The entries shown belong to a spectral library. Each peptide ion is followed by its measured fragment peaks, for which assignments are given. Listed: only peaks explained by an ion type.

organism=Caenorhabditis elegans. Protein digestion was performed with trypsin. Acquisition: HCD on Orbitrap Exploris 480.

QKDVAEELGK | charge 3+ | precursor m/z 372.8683
120.080 67 b2-18^2
129.102 100 y1-18
130.086 30 y1-17
147.112 58 y1
186.123 14 y2-18
187.107 17 y2-17
204.133 65 y2
240.133 21 b2-17
249.140 9 y7^3
317.216 37 y3
355.155 24 b3-17
428.251 18 y4-18
446.259 22 y4
453.247 6 b4-18
454.227 27 b4-17
525.268 13 b5-17
542.294 6 b5
557.288 20 y5-18
575.300 29 y5
646.334 14 y6
Assignment confidence: 99%

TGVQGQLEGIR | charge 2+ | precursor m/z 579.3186
141.065 9 b2-18
158.091 13 y1-17
159.076 18 b2
175.118 23 y1
240.132 44 b3-18
258.143 6 b3
288.201 6 y2
345.222 100 y3
426.199 6 b5-17
441.741 4 y8-18^2
443.223 9 b5
587.346 5 y5
772.422 31 y7
883.458 6 y8-17
900.485 22 y8
Assignment confidence: 99%